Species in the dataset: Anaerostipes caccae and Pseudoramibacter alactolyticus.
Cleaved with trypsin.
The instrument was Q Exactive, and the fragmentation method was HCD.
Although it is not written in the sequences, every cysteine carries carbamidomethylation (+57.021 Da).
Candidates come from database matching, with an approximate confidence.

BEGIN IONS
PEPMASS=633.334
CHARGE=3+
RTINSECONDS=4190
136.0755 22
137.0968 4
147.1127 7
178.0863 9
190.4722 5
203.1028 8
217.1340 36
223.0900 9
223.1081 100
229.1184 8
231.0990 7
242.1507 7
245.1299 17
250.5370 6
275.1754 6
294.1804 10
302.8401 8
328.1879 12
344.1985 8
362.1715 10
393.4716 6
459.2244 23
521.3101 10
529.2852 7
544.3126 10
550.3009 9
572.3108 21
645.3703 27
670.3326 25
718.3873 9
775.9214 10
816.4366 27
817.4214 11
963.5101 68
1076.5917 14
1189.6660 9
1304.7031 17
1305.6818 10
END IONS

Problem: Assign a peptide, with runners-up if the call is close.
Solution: SYPFVDLIFGTHNIFK (99%)

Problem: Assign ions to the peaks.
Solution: 136.0755 (Imm-Y), 147.1127 (y_1), 217.1340 (int PF-CO), 223.1081 (a_2), 229.1184 (int DL), 245.1299 (int PF), 294.1804 (y_2), 328.1879 (int VDL), 344.1985 (int PFV), 362.1715 (int FVD), 459.2244 (int PFVD), 521.3101 (y_4), 572.3108 (int PFVDL), 775.9214 (y_13++), 816.4366 (y_7), 963.5101 (y_8), 1076.5917 (y_9), 1189.6660 (y_10), 1304.7031 (y_11)

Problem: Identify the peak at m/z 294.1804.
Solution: Identity of m/z 294.1804: y_2 - the last 2 residues (FK), charge 1+.

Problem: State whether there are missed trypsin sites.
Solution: Zero.

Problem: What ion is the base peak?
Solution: You are looking at a_2 at m/z 223.1081, which corresponds to the first 2 residues (SY), charge 1+, minus CO.